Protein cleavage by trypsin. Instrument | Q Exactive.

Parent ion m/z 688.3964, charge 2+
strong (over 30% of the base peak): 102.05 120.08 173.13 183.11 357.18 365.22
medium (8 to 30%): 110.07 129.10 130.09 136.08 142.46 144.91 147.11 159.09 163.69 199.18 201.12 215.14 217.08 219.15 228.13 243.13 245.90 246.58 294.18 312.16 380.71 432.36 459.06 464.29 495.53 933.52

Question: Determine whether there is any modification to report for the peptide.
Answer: No, nothing to report.

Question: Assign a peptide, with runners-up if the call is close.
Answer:
1. ISELENLIVAFK (99%)

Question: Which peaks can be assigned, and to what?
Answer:
ion	m/z
imm(E)	102.05
imm(F)	120.08
y1-H2O	129.10
y1-NH3	130.09
y1	147.11
a2	173.13
b2-H2O	183.11
b2	201.12
internal EL-CO	215.14
internal SE	217.08
internal NL	228.13
internal EL	243.13
y2	294.18
b3-H2O	312.16
internal LEN	357.18
y3	365.22
y4	464.29

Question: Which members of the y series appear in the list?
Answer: y1, y2, y3 and y4.

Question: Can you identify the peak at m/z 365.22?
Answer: The m/z 365.22 peak is y3, meaning the last 3 residues (AFK), charge 1+.

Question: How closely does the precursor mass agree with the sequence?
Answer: The calculated m/z equals 688.3952; accordingly, the error equals +1.7 ppm.